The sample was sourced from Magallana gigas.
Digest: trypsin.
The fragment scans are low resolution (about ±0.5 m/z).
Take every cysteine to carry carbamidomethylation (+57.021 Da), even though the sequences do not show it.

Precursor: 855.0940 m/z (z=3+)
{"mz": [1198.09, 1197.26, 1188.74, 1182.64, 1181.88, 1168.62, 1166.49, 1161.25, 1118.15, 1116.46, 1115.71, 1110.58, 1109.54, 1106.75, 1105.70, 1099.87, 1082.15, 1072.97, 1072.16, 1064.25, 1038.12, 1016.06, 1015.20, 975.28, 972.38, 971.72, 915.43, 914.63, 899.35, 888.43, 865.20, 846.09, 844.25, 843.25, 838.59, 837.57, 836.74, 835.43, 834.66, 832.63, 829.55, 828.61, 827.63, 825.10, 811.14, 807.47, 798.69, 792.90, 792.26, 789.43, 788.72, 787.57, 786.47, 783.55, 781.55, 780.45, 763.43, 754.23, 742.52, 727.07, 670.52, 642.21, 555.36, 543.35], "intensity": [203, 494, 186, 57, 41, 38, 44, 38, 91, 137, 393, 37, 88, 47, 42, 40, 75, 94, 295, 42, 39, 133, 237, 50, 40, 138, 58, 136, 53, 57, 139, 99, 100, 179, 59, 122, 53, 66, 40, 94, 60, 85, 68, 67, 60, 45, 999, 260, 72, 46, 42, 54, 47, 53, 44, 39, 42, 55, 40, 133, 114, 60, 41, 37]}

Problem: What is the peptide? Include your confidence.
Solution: AVYSNSNVYLLDDPLSAVDSHVGK
Match confidence: secure

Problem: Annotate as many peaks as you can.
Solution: 670.52 [y13 2+ or b12 2+] | 727.07 [y14 2+] | 783.55 [y15 2+] | 798.69 [y22 3+] | 835.43 [b8] | 865.20 [y16 2+] | 899.35 [y9] | 914.63 [y17 2+] | 971.72 [y18 2+] | 1015.20 [y19 2+] | 1072.16 [y20 2+] | 1109.54 [y11] | 1110.58 [y11 isotope] | 1115.71 [y21 2+] | 1197.26 [y22 2+]

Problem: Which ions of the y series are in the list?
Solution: y9, y11, y14, y15, y16, y17, y18, y19, y20, y21 and y22.

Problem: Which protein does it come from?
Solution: ABC-type glutathione-S-conjugate transporter (A0A8W8KKZ6), residues 805 to 828; the same sequence is also encoded elsewhere (other genes: 2).

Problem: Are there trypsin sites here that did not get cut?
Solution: None present.

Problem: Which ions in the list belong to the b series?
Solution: b8.